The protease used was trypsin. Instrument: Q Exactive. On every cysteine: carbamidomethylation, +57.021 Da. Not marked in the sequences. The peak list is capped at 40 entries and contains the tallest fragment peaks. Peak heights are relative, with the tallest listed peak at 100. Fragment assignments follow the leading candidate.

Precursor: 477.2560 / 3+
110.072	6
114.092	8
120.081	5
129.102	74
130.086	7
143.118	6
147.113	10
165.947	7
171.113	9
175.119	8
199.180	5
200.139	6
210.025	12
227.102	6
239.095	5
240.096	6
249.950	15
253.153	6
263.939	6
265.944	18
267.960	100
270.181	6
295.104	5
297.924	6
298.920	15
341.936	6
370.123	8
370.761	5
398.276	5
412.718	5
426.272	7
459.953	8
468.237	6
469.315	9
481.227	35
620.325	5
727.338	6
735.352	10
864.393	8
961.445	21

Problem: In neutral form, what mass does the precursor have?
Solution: The calculation (m/z − 1.00728) × 3 returns 1428.746 Da.

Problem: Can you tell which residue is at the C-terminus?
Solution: Residue: lysine (K).

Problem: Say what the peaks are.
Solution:
m/z 120.081: b3-H2O(2+)
m/z 129.102: y1-H2O
m/z 130.086: y1-NH3
m/z 147.113: y1
m/z 200.139: b2
m/z 253.153: y4(2+)
m/z 270.181: GLV internal
m/z 398.276: KGLV internal
m/z 469.315: b5
m/z 481.227: y8(2+)
m/z 620.325: y5
m/z 735.352: y6
m/z 864.393: y7
m/z 961.445: y8

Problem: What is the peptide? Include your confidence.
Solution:
* AKGLVPEDDTKEK (confidence 0.99)

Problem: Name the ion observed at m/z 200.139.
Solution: m/z: 200.139 | Ion: b2 | Description: the first 2 residues (AK), charge 1+

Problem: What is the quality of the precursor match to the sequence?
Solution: Computed m/z 477.2560, giving +0.1 ppm error.

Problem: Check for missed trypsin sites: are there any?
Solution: 2 skipped, after K2 and K11.